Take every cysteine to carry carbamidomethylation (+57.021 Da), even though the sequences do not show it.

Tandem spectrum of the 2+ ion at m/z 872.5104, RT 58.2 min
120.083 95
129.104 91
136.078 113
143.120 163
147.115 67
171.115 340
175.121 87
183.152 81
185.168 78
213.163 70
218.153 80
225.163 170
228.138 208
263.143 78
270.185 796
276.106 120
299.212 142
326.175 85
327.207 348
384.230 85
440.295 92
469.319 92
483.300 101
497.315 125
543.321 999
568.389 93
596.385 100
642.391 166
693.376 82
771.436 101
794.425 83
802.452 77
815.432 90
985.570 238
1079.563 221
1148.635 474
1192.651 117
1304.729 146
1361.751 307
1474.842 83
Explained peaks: 147.12: y1+; 218.15: y2+; 543.32: y5+; 642.39: y6+; 771.44: y7+; 985.57: y9+; 1148.64: y10+; 1304.73: y12+; 1361.75: y13+; 1474.84: y14+; 171.12: b2+; 270.19: b3+; 440.30: b5+; 497.32: b6+; 596.39: b7+; 129.10: y1-H2O+; 143.12: a2+; 469.32: a6+; 568.39: a7+; 185.17: int IV-CO; 213.16: int IV; 228.14: int LGG; 263.14: int VY; 326.18: int EVP; 327.21: int VLGG; 136.08: immonium Y
Match: GIVLGGVYITEVPVEAK (confidence 0.99)
Modifications: none | Elemental formula: C81H134N18O24 | Intensity explained: 78% | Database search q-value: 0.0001 | Neutral mass: 1743.006 Da | Residues the ladder does not order: G1-I2, I9-T10, P13-E15

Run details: Sample conditions: material: bacterial cells; medium: meat simulation medium; time: exponential growth phase. Digestion protease: trypsin. Measured on Q Exactive HF-X (HCD).